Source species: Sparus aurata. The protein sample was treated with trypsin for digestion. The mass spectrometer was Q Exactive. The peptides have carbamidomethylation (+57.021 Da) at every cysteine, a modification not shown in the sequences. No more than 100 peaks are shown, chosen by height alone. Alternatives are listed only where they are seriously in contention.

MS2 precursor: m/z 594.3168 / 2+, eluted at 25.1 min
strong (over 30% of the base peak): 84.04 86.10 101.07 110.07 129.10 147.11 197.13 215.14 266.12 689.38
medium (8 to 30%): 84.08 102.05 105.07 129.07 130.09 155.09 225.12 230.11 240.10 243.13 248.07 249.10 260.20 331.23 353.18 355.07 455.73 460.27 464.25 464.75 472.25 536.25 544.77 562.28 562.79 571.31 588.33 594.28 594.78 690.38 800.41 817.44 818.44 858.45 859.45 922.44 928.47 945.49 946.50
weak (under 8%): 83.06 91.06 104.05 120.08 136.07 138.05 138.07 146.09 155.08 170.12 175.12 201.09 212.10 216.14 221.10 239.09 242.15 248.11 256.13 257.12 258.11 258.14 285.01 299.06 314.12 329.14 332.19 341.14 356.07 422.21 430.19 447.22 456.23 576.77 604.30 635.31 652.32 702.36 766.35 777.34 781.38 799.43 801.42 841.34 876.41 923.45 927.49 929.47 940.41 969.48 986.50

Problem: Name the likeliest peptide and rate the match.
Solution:
1) EIQQTQEALK | 0.99

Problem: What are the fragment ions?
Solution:
mz,ion
147.11,y1
260.20,y2
331.23,y3
460.27,y4
588.33,y5
689.38,y6
817.44,y7
945.49,y8
243.13,b2
129.10,y1-H2O
130.09,y1-NH3
571.31,y5-NH3
799.43,y7-H2O
800.41,y7-NH3
927.49,y8-H2O
928.47,y8-NH3
464.25,y8-H2O++
225.12,b2-H2O
353.18,b3-H2O
102.05,a1
215.14,a2
329.14,internal QEA
430.19,internal TQEA
84.04,imm. E-H2O
84.08,imm. K-NH3
86.10,imm. L/I
101.07,imm. Q
216.14,a2 M+1
464.75,y8-H2O++ M+1
690.38,y6 M+1
801.42,y7-NH3 M+1
818.44,y7 M+1
929.47,y8-NH3 M+1
946.50,y8 M+1

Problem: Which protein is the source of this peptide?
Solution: Septin-type G domain-containing protein (LOC115592721, A0A671VMV8), residues 348 to 357; the same sequence is also encoded elsewhere (other genes: 3).

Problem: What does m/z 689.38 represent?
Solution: The annotation at m/z 689.38 is y6, which stands for the last 6 residues (TQEALK), charge 1+.

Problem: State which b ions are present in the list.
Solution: b2.

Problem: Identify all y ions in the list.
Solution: y1, y2, y3, y4, y5, y6, y7 and y8.